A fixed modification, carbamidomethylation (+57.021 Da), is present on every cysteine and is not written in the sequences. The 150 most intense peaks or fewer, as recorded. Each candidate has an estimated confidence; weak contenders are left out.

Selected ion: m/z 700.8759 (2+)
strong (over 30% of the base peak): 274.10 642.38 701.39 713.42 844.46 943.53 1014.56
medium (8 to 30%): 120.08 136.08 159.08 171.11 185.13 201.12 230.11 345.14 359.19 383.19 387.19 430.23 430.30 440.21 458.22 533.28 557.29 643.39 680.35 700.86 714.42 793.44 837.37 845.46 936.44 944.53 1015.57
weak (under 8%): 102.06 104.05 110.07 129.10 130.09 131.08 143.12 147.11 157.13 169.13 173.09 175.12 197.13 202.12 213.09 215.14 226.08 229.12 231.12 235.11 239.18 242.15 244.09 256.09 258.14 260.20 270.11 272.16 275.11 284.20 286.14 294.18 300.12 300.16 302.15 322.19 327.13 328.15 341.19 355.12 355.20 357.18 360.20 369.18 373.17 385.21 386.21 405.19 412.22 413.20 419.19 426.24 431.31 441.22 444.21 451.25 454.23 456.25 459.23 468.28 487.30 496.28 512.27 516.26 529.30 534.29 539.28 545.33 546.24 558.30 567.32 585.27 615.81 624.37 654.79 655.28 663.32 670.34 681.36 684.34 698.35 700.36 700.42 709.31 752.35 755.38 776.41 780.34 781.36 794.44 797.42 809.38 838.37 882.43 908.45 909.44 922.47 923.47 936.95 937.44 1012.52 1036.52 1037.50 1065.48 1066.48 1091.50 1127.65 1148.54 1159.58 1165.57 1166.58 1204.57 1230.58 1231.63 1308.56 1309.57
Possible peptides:
1. TGDIAVMAPDGLIK (99%)
Modifications: none; Theoretical neutral mass: 1399.7381 Da; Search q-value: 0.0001
Matched peaks: 147.11 (y1 +K) | 260.20 (y2 +I) | 430.30 (y4 +GL) | 545.33 (y5 +D) | 642.38 (y6 +P) | 713.42 (y7 +A) | 844.46 (y8 +M) | 943.53 (y9 +V) | 1014.56 (y10 +A) | 1127.65 (y11 +I) | 159.08 (b2 +TG) | 274.10 (b3 +D) | 387.19 (b4 +I) | 458.22 (b5 +A) | 557.29 (b6 +V) | 129.10 (y1-H2O) | 130.09 (y1-NH3) | 624.37 (y6-H2O) | 256.09 (b3-H2O) | 369.18 (b4-H2O) | 440.21 (b5-H2O) | 539.28 (b6-H2O) | 131.08 (a2) | 359.19 (a4) | 430.23 (a5) | 529.30 (a6) | 143.12 (int AV-CO) | 157.13 (int IA-CO) | 171.11 (int AV) | 185.13 (int IA) | 201.12 (int DI-CO) | 213.09 (int PD) | 229.12 (int DI) | 231.12 (int VM) | 270.11 (int PDG) | 284.20 (int IAV) | 286.14 (int GDI) | 300.16 (int DIA) | 302.15 (int AVM) | 357.18 (int GDIA) | 383.19 (int PDGL) | 104.05 (imm M) | 275.11 (b3+i) | 360.20 (a4+i) | 431.31 (y4+i) | 459.23 (b5+i) | 558.30 (b6+i) | 643.39 (y6+i) | 714.42 (y7+i) | 845.46 (y8+i) | 944.53 (y9+i) | 1015.57 (y10+i)

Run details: Sample species: Methylocystis hydrogenophila. Recorded for this sample: strain: SC2; material: cells. The protein sample was treated with trypsin for digestion. The spectra were recorded on Q Exactive.